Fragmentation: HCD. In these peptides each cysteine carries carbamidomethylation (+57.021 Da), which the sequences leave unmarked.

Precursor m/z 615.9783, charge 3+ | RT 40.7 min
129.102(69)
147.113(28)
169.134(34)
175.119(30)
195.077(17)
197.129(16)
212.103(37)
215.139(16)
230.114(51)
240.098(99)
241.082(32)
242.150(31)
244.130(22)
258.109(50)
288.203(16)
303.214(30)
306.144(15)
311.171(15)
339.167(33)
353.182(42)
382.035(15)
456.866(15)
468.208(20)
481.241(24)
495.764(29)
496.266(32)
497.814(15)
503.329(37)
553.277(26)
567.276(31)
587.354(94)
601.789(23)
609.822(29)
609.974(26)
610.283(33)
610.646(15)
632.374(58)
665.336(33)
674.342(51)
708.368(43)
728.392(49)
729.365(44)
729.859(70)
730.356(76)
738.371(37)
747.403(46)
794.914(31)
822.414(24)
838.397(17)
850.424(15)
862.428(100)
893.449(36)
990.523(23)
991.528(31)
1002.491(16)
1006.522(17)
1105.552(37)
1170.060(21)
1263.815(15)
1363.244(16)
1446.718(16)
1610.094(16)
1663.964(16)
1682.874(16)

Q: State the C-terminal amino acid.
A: K = lysine.

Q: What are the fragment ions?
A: {"129.102": "y1-H2O", "147.113": "y1", "230.114": "a2", "240.098": "b2-H2O", "241.082": "b2-NH3", "242.150": "int(IQ)", "244.130": "int(DK)", "258.109": "b2", "303.214": "y2", "353.182": "b3-H2O", "481.241": "b4-H2O", "495.764": "y8^2", "496.266": "y8^2 13C", "503.329": "y4", "553.277": "y9^2", "609.822": "y10^2", "609.974": "precursor-H2O^3", "610.283": "b5-H2O", "632.374": "y5", "665.336": "y11-H2O^2", "674.342": "y11^2", "729.365": "y12-H2O^2", "729.859": "y12-NH3^2", "730.356": "y12-NH3^2 13C", "738.371": "y12^2", "747.403": "y6", "794.914": "y13^2", "838.397": "b7-H2O", "862.428": "y7", "990.523": "y8", "1105.552": "y9"}

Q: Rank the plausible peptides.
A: QEIQELDKDDESLRK (99%)

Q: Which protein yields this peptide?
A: Rho GDP-dissociation inhibitor 1 (ARHGDIA, P52565), residues 36 to 50.

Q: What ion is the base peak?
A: m/z 862.428 represents y7, namely the last 7 residues (DDESLRK), charge 1+.

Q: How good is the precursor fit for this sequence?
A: +0.8 ppm, based on a calculated m/z of 615.9778.